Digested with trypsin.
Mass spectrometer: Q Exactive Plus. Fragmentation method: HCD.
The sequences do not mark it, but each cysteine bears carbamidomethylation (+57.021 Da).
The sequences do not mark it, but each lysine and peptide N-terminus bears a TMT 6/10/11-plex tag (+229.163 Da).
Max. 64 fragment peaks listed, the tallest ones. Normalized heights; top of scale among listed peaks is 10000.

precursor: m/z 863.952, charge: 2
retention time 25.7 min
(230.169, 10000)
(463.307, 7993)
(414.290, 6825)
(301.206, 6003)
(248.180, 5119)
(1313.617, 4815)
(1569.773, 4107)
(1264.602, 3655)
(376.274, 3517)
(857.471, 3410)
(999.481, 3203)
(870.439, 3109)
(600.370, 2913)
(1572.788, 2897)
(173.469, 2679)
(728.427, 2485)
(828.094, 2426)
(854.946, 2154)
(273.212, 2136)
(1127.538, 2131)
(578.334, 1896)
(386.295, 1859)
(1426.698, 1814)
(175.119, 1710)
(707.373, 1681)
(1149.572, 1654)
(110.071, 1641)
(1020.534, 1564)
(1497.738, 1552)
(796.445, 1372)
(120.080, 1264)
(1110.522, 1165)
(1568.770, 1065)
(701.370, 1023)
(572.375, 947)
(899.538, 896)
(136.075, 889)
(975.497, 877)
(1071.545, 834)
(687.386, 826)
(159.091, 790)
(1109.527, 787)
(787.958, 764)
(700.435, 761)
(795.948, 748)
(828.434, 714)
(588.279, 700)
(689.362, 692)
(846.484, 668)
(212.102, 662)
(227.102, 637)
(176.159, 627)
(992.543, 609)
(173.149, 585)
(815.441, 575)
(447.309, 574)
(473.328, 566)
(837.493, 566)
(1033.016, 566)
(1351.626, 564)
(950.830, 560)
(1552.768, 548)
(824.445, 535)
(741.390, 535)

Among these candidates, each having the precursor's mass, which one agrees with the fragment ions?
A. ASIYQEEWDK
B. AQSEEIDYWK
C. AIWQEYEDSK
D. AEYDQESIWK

Option: C; peptide: AIWQEYEDSK. Series b and y, matched ions: 4 for A, 4 for B, 18 for C and 4 for D.

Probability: 99%
Identified fragments: 230.169 [whole tag]; 463.307 [y2]; 414.290 [b2]; 301.206 [b1]; 1313.617 [y8]; 1264.602 [b8]; 376.274 [y1]; 857.471 [b5]; 999.481 [y6]; 870.439 [y5]; 600.370 [b3]; 728.427 [b4]; 854.946 [precursor-H2O^2+]; 273.212 [a1]; 1127.538 [y7]; 578.334 [y3]; 386.295 [a2]; 1426.698 [y9]; 707.373 [y4]; 1149.572 [b7]; 1020.534 [b6]; 1110.522 [y7-NH3]; 572.375 [a3]; 136.075 [Imm-Y]; 159.091 [Imm-W]; 1109.527 [y7-H2O]; 700.435 [a4]; 689.362 [y4-H2O]; 992.543 [a6]; 1351.626 [b9]